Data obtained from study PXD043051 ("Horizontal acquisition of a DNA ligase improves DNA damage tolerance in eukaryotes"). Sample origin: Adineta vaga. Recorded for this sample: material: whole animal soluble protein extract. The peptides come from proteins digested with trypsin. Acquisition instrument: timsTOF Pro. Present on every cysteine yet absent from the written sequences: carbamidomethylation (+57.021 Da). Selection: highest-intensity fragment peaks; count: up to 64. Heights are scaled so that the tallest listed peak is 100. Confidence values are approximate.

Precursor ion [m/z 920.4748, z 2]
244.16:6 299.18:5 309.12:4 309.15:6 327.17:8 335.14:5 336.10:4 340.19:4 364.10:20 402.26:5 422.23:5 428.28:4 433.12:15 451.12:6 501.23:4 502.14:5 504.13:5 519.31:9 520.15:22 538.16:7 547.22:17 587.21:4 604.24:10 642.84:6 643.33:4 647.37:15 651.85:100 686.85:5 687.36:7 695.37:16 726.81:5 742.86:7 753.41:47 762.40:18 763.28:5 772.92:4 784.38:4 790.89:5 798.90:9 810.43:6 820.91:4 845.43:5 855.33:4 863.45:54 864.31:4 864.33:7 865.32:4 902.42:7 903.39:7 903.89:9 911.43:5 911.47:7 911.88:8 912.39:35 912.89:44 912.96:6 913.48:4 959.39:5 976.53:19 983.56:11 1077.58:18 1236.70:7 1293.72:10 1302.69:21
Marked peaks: y2 +PK = 244.16, y4 +AL = 428.28, y9 = 983.56, y12 +PGV = 1236.70, y13 +G = 1293.72, y13^2 = 647.37, y15^2 +PD = 753.41, y16^2 +N = 810.43, b3 +YGN = 335.14, b5 +PD = 547.22, b6 +G = 604.24, b16^2 = 798.90, b6-NH3 = 587.21, precursor-H2O^2 = 911.47
Top candidate: YGNPDGPGVTHFGIALPK
Probability correct: 0.90
Theoretical neutral mass: 1838.9315 Da | Error: +1.9 ppm | Explained intensity: 21% | Bonds covered: 7 of 17 | Neutral mass: 1838.935 Da